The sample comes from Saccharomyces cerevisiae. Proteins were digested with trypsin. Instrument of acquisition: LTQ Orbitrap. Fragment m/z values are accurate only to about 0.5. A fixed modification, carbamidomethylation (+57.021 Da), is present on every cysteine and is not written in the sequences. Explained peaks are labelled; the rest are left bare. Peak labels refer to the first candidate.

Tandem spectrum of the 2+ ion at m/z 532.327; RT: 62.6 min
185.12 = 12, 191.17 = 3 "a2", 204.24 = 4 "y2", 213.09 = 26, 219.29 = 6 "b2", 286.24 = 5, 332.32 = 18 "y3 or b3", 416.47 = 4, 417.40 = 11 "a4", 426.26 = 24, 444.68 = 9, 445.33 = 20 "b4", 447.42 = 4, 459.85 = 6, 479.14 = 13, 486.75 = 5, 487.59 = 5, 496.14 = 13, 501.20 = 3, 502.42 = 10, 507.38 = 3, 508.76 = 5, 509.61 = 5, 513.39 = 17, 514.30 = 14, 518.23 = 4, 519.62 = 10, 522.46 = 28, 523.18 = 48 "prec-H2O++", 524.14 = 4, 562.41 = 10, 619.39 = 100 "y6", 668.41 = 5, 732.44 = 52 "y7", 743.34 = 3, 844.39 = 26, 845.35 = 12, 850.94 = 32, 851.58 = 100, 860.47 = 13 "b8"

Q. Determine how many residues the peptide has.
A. A total of 10 residues.

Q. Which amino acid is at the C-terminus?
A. That is lysine (K).

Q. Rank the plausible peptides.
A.
1) FALIISSKGK: 85%

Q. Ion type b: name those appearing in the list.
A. b2, b4 and b8.

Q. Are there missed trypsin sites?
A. 1: after K8.

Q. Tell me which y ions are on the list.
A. y2, y6 and y7.

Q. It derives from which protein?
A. Putative uncharacterized membrane protein IRC2 (IRC2, A0A023PXB5), residues 2 to 11.